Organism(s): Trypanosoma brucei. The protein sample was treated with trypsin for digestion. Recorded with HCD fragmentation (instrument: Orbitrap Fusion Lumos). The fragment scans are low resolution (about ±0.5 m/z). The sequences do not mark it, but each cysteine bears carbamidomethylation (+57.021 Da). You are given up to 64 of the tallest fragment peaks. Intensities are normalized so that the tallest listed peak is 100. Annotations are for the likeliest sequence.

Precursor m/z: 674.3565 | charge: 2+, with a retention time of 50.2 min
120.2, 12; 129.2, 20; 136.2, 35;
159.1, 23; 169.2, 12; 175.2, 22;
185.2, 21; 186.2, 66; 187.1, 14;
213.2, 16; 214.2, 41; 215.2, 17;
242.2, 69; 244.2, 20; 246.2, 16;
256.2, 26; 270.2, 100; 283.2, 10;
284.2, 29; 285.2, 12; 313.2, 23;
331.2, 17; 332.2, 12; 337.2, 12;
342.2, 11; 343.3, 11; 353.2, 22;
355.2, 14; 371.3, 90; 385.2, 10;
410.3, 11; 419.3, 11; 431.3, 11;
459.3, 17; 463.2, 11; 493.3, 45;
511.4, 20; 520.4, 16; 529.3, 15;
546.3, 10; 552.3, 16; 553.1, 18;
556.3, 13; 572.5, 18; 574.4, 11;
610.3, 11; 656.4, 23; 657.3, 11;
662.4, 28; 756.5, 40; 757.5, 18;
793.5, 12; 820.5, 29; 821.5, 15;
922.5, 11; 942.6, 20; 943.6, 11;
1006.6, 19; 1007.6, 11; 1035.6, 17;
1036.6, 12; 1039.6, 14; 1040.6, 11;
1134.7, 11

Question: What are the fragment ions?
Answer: 244.2 y2 +PK, 331.2 y3 +S, 662.4 y6 +PYA, 793.5 y7 +M, 922.5 y8 +E, 1035.6 y9 +L, 1134.7 y10 +V, 214.2 b2 +NV, 313.2 b3 +V, 129.2 y1-H2O, 385.2 y4-NH3, 186.2 a2, 136.2 immonium Y, 1036.6 y9 13C

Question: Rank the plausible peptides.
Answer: NVVLEMPYASPK (confident, 99%)

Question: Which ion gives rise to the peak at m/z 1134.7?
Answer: Peak at m/z 1134.7, assigned y10: the last 10 residues (VLEMPYASPK), charge 1+.